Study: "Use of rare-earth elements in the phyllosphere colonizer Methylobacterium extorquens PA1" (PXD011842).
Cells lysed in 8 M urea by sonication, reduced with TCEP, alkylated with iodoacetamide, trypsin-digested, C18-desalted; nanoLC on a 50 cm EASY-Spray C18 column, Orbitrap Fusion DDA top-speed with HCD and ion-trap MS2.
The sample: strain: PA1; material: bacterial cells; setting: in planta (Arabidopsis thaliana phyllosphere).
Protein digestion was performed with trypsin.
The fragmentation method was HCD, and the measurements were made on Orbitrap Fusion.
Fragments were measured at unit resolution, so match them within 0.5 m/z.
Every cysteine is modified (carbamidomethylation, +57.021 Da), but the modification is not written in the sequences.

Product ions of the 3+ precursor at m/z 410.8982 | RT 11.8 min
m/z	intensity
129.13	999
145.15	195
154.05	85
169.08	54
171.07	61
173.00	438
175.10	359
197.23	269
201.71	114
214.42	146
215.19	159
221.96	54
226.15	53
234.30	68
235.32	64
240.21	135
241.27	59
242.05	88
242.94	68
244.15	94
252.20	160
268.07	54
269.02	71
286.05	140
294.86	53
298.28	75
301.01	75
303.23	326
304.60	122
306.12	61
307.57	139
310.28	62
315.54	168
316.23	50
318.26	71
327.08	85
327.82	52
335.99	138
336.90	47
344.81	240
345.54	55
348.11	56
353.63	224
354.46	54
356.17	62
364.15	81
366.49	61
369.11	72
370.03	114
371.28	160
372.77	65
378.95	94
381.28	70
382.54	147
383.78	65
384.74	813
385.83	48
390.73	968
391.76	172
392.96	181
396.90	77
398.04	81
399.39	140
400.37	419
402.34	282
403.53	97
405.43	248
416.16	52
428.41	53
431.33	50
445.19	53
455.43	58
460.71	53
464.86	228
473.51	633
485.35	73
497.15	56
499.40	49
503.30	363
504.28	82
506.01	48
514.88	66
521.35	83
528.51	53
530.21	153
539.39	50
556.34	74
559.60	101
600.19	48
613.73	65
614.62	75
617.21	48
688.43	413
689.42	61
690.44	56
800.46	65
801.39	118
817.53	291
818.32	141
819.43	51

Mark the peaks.
a1 145.15, b1 173.00, y1 175.10, y3(2+) 201.71, y4(2+) 252.20, y2 303.23, y6(2+) 344.81, y7-18(2+) 400.37, y3 402.34, y3+i 403.53, b8(2+) 464.86, y8(2+) 473.51, y4-18 485.35, y4 503.30, y4+i 504.28, y6 688.43, y6+i 689.42, y7 817.53

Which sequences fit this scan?
- [+43.0058]-EIKEGQTVKR | 85%